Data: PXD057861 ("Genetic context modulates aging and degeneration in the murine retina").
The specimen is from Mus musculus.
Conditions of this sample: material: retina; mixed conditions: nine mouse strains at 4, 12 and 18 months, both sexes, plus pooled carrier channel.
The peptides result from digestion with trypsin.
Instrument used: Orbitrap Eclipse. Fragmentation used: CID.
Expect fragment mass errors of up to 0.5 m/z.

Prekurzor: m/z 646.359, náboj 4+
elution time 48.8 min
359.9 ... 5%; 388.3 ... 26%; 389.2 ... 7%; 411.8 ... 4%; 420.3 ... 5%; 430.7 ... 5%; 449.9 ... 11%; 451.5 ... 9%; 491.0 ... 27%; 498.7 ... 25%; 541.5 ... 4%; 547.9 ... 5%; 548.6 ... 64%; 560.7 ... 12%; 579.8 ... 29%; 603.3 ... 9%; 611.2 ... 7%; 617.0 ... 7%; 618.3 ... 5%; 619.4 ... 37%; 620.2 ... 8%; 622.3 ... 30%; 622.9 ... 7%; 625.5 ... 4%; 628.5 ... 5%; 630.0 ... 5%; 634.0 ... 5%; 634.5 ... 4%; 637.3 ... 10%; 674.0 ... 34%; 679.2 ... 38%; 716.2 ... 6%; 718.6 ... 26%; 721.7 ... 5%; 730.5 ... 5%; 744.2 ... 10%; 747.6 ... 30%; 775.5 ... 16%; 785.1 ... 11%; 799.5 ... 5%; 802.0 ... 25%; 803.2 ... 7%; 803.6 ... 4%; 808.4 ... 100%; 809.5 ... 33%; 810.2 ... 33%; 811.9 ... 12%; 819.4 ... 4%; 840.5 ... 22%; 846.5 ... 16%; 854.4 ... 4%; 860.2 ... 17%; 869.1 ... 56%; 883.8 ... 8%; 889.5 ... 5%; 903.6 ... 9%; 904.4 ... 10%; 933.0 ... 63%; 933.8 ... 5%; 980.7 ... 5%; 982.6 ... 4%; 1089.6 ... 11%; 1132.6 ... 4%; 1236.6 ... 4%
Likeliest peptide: [TMTpro]-DQAVGAGGEFGGHDK[TMTpro]PK[TMTpro]
Certainty: 0.99
Elemental formula: C95[13C]21H183N25[15N]6O34
Monoisotopic mass: 2581.4070 Da
Organism: Mus musculus
Order not fixed by the main ion series: Q2-A3, G11-D14, K15-P16
Peaks accounted for: 451.5 [y1], 980.7 [y3], 491.0 [y3^2+], 674.0 [y7^2+], 747.6 [y8^2+], 498.7 [y8^3+], 811.9 [y9^2+], 840.5 [y10^2+], 560.7 [y10^3+], 869.1 [y11^2+], 579.8 [y11^3+], 904.4 [y12^2+], 933.0 [y13^2+], 622.3 [y13^3+], 982.6 [y14^2+], 420.3 [b1], 619.4 [b3], 718.6 [b4], 775.5 [b5], 388.3 [b5^2+], 846.5 [b6], 903.6 [b7], 1089.6 [b9], 1236.6 [b10], 802.0 [b14^2+], 860.2 [y11-H2O^2+], 548.6 [y2 or y4^2+], 679.2 [y15^3+ or b15^3+], 620.2 [b3 iso1]